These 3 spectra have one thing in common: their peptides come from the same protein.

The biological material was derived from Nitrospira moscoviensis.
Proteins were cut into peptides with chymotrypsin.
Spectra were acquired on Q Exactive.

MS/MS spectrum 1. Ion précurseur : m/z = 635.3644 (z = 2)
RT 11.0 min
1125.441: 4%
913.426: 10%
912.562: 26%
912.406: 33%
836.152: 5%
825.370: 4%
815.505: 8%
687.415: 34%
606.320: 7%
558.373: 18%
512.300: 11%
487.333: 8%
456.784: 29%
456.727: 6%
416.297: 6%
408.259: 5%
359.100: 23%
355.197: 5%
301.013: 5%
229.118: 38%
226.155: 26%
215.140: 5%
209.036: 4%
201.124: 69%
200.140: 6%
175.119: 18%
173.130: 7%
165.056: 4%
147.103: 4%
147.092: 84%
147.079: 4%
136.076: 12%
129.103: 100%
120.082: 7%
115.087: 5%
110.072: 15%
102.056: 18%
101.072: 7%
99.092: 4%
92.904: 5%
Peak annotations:
175.119  y1 +R
416.297  y3 +KI
487.333  y4 +A
558.373  y5 +A
687.415  y6 +E
815.505  y7 +K
408.259  y7(2+)
912.562  y8 +P
456.784  y8(2+)
229.118  b2 +DL
512.300  y9-H2O(2+)
201.124  a2
355.197  int(EPK)
102.056  imm(E)
Best match: DLEPKEAAKIR
How sure: 99%
Alternatives: none

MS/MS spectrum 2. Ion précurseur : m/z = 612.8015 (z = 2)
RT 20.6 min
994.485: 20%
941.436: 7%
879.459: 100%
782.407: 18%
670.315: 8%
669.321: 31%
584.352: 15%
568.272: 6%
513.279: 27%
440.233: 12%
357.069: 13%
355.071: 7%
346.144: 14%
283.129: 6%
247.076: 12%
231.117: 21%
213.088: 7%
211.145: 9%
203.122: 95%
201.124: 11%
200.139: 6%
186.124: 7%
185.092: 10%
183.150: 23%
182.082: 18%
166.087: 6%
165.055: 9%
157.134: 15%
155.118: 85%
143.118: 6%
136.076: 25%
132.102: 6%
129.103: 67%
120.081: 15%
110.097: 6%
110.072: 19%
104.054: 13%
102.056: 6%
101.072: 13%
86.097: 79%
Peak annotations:
182.082  y1 +Y
283.129  y2 +T
568.272  y4 +RE
669.321  y5 +T
782.407  y6 +I
879.459  y7 +P
440.233  y7(2+)
994.485  y8 +D
231.117  b2 +VM
346.144  b3 +D
203.122  a2
183.150  int(PI-CO)
185.092  int(DP-CO)
211.145  int(PI)
213.088  int(DP)
247.076  int(MD)
86.097  imm(L/I)
102.056  imm(E)
104.054  imm(M)
136.076  imm(Y)
Best match: VMDPITRETY
How sure: 99%
Alternatives: none

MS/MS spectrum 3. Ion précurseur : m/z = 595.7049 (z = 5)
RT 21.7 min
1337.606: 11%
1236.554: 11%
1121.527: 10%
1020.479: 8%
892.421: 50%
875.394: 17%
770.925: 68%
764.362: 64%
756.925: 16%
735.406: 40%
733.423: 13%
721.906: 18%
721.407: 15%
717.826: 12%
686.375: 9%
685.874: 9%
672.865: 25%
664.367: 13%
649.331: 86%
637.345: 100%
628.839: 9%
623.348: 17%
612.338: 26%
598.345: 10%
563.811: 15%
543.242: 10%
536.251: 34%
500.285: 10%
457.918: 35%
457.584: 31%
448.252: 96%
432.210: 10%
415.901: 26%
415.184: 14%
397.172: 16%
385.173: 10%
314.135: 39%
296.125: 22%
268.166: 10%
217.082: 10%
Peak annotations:
536.251  y4
649.331  y5 +I
764.362  y6 +D
892.421  y7 +Q
1020.479  y8 +Q
1121.527  y9 +T
1236.554  y10 +D
1337.606  y11 +T
717.826  y12(2+) +P
563.811  b10(2+)
637.345  b11(2+) +F
685.874  b12(2+) +P
457.584  b12(3+)
735.406  b13(2+) +V
770.925  b14(2+) +A
875.394  y7-NH3
217.082  int(TD)
268.166  int(PVA)
296.125  int(PTD-H2O)
314.135  int(PTD)
385.173  int(APTD)
415.184  int(PTDT)
500.285  int(IRTE)
543.242  int(PTDTQ)
457.918  b12(3+) isotope
686.375  b12(2+) isotope
Best match: GGKIRHKEGYFPVAPTDTQQDIRTEM
How sure: 99%
Alternatives: none

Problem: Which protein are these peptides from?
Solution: Glutamine synthetase (glnA, A0A0K2G9R8).

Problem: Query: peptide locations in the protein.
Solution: VMDPITRETY (92-101), GGKIRHKEGYFPVAPTDTQQDIRTEM (169-194), DLEPKEAAKIR (398-408).

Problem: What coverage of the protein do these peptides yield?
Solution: 10% of the protein: 47 of 469 residues.